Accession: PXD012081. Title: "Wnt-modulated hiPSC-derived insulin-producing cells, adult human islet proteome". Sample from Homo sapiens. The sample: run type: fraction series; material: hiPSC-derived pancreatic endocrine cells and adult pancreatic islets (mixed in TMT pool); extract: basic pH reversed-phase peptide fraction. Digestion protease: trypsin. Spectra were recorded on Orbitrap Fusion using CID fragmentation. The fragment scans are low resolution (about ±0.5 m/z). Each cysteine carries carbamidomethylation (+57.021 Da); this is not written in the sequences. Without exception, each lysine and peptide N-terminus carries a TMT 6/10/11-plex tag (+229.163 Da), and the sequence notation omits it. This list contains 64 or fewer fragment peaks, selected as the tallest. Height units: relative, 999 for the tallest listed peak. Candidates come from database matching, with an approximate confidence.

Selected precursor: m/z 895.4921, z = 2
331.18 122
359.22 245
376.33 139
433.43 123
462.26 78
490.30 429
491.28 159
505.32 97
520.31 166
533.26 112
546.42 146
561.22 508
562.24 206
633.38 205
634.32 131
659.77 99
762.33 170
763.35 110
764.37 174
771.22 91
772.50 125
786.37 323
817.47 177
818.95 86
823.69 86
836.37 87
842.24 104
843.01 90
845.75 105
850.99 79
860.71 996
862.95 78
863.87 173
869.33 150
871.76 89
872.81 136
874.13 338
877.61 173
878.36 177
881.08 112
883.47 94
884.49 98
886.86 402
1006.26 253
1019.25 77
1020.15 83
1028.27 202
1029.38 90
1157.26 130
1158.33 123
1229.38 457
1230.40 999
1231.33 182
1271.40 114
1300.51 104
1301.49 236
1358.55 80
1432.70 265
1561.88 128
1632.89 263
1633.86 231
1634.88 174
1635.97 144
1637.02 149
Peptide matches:
#1 EMAPLQEELSGK - 0.99
PTMs: only the fixed ones
Calculated monoisotopic mass: 1788.9697 Da
Mass error: -0.0 ppm
Cleavages seen: 9 of 11
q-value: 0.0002
Organism: Homo sapiens
Neutral mass: 1788.970 Da
Order not shown by the fragments: P4-L5, Q6-E7
Fragment ions: b3 at 561.22; y9 at 1229.38; b2 at 490.30; parent-H2O++ at 886.86; b1 at 359.22; b3 isotope at 562.24; y4 at 633.38; y5 at 762.33; y3 at 520.31; b2 isotope at 491.28; y1 at 376.33; y2 at 433.43; a1 at 331.18; a3 at 533.26; y10 at 1300.51; b5 at 771.22; a2 at 462.26; y7 at 1019.25